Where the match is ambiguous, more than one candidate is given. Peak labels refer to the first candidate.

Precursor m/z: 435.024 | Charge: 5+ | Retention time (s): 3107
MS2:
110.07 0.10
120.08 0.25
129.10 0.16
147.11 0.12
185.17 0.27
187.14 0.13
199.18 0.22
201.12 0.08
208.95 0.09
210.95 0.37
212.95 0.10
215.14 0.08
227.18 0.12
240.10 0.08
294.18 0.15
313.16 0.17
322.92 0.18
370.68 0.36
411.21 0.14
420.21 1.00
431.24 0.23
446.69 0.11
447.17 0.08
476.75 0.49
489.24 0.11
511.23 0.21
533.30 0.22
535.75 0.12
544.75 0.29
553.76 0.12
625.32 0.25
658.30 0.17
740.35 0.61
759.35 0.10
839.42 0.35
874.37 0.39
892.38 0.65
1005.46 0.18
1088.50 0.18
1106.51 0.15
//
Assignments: y1 (147.11); y2 (294.18); y3 (431.24); y5 (625.32); y5++ (313.16); y6 (740.35); y6++ (370.68); y7 (839.42); y7++ (420.21); y8++ (476.75); y9++ (533.30); b7 (892.38); b7++ (446.69); b8 (1005.46); b9 (1106.51); b9++ (553.76); y1-H2O (129.10); y7-H2O++ (411.21); b2-H2O (240.10); b4-H2O (511.23); b5-H2O (658.30); b6-H2O (759.35); b7-H2O (874.37); b9-H2O (1088.50); b9-H2O++ (544.75); int. IT-CO (187.14); int. LI-CO (199.18); int. IT (215.14); int. LI (227.18); int. DGHH (447.17); imm. H (110.07); imm. F (120.08)
Peptide: EQDRFTDITLIVDGHHFK
Chance of being right: 99%
Next best: none
PTMs: none | Molecular formula: C97H147N27O30 | Monoisotopic mass: 2170.0807 Da | Share of listed intensity explained: 86% | Bonds covered: 10 of 17 | Source protein: Zinc finger protein 131 (ZNF131, P52739) | Protein positions: 29-46 | Organism: Homo sapiens | Precursor neutral mass: 2170.084 Da | Residues whose order the peaks leave open: E1-D7, G14-H15

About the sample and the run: The material is from Homo sapiens. The sample: strain: U2OS; material: cells; method: Q Exactive HF; fraction: F4. The protein sample was treated with trypsin for digestion. Fragmentation was done with HCD.